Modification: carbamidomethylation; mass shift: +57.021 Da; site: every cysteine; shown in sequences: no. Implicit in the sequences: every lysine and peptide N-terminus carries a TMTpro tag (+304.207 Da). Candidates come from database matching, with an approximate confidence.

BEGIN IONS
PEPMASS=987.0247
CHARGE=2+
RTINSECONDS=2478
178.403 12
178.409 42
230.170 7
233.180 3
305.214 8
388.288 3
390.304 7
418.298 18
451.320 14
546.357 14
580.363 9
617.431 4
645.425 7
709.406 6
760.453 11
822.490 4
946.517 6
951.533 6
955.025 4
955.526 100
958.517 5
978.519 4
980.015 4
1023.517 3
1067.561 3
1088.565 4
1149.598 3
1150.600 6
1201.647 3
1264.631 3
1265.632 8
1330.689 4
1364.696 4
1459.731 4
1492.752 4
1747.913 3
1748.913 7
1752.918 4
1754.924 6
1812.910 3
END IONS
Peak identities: [(305.214, "cleaved tag"), (390.304, "a1"), (418.298, "b1"), (451.320, "y1"), (546.357, "b2"), (580.363, "y2"), (617.431, "a3"), (645.425, "b3"), (709.406, "y3"), (760.453, "b4"), (822.490, "y4"), (951.533, "y5"), (955.025, "p-CH4SO^2"), (958.517, "b6-CH4SO"), (978.519, "p-NH3^2"), (1149.598, "y7-CH4SO"), (1264.631, "b8")]
Best candidate: LQVDM[+15.9949]DELEEK
Confidence in the match: 0.99
PTMs: oxidation on M5; Error: +1.4 ppm; Intensity explained: 34%; Backbone bonds with an ion: 9 of 10; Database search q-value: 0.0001; Organism: Homo sapiens; Neutral mass: 1972.035 Da

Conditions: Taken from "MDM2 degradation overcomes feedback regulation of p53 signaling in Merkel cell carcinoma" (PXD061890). The biological material was derived from Homo sapiens. The proteins underwent trypsin digestion. Note that the data were acquired on Orbitrap Fusion Lumos with HCD fragmentation.